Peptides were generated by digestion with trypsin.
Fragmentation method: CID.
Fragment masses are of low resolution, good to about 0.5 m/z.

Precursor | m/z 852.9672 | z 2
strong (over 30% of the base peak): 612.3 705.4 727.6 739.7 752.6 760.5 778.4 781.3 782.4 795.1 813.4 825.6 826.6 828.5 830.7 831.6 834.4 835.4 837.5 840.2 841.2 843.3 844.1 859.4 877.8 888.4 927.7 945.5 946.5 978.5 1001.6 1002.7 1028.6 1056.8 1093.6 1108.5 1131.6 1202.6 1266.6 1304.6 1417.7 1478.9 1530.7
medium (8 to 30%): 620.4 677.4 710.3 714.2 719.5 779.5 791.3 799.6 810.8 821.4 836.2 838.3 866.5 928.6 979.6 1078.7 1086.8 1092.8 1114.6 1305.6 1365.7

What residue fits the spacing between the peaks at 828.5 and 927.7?
The spacing comes out at 99.2. That corresponds to valine (V), residue mass 99.1.

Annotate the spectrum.
612.3  y5
677.4  b8
705.4  y14^2+
710.3  y6-NH3
778.4  b9
828.5  y7
859.4  b10-H2O
927.7  y8
928.6  y8 isotope
978.5  b11
979.6  b11 isotope
1028.6  y9
1093.6  b12
1304.6  b14
1305.6  b14 isotope
1417.7  b15

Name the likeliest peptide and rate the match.
(pyro)-QIAAGGPVTVTDPNIIR
Estimated confidence: secure

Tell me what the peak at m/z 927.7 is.
m/z 927.7: y8, the last 8 residues (VTDPNIIR), charge 1+.

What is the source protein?
NDP-sugar epimerase, includes UDP-GlcNAc-inverting 4,6-dehydratase FlaA1 and capsular polysaccharide biosynthesis protein EpsC (SAMN02745229_01352, A0A1M5XVI3, Butyrivibrio fibrisolvens), residues 476 to 492.

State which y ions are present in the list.
y5, y7, y8, y9 and y14.

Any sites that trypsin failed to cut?
It has none.